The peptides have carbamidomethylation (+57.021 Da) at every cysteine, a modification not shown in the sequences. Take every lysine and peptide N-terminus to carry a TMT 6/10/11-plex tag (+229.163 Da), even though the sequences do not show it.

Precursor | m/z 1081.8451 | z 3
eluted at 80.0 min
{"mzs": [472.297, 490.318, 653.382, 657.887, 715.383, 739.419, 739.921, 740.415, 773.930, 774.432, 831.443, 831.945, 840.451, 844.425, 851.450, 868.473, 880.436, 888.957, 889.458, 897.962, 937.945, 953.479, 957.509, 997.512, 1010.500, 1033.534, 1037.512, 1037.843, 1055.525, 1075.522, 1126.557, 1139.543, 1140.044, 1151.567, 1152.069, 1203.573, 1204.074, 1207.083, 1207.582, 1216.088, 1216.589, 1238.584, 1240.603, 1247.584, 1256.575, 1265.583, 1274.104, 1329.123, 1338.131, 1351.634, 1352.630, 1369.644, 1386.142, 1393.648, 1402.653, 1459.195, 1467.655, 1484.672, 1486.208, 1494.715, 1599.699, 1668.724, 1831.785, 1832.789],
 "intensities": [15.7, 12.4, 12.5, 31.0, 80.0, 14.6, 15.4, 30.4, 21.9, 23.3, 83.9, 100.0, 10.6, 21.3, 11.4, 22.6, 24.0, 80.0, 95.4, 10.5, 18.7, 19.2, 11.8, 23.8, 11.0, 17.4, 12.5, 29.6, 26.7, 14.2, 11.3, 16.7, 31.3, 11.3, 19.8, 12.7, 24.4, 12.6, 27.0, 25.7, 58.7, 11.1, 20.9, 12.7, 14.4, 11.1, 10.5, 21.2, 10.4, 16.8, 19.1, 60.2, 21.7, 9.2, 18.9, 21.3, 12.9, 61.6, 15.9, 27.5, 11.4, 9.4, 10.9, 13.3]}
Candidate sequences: {"LEQDELKYS(ph)DDENEEQSYNK": 0.80, "LEQDEIKYS(ph)DDENEEQSYNK": 0.15}
Leucine and isoleucine cannot be told apart here.
Observed mass: 3242.513 Da
Annotated peaks (top candidate): {"b2": 472.297, "y2": 490.318, "y3": 653.382, "b7²⁺": 657.887, "b4": 715.383, "b8²⁺": 739.419, "b8²⁺ iso1": 739.921, "y4": 740.415, "b9-H3PO4²⁺": 773.930, "b9-H3PO4²⁺ iso1": 774.432, "b10-H3PO4²⁺": 831.443, "b10-H3PO4²⁺ iso1": 831.945, "b5": 844.425, "y5-NH3": 851.450, "y5": 868.473, "b10²⁺": 880.436, "b11-H3PO4²⁺": 888.957, "b11-H3PO4²⁺ iso1": 889.458, "b11²⁺": 937.945, "b12-H3PO4²⁺": 953.479, "b6": 957.509, "y6": 997.512, "b13-H3PO4²⁺": 1010.500, "y7": 1126.557, "b15-H3PO4²⁺": 1139.543, "b15-H3PO4²⁺ iso1": 1140.044, "y15-H3PO4²⁺": 1151.567, "y15-H3PO4²⁺ iso1": 1152.069, "b16-H3PO4²⁺": 1203.573, "b16-H3PO4²⁺ iso1": 1204.074, "y16-H3PO4²⁺": 1216.088, "y16-H3PO4²⁺ iso1": 1216.589, "y8": 1240.603, "y9-H2O": 1351.634, "y9-H2O iso1": 1352.630, "y9": 1369.644, "y10-NH3": 1467.655, "y10": 1484.672, "y11": 1599.699, "y12-H3PO4": 1668.724, "y13-H3PO4": 1831.785, "y13-H3PO4 iso1": 1832.789}

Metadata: Organism: Plasmodium falciparum 3D7. Saponin-lysed schizont pellets, urea lysis, LysC/trypsin digestion, TMT10plex labelling and pooling, SMOAC (TiO2 then Fe-NTA) phosphopeptide enrichment, basic reversed-phase fractionation; Orbitrap Eclipse with HCD MS2 or SPS-MS3 acquisition. Recorded for this sample: strain: 3D7 DiCre PP7-HA:loxP; material: schizonts (saponin-lysed parasite pellet); medium: RPMI 1640 with Albumax II in human erythrocytes; extract: SMOAC phosphopeptide enrichment, basic reversed-phase fractionation; tmt channels: vehicle (DMSO) vs rapamycin-induced PP7 disruption, 5 each; fraction: fraction 4. The sample was digested using trypsin. Instrument = Orbitrap Eclipse; fragmentation = CID.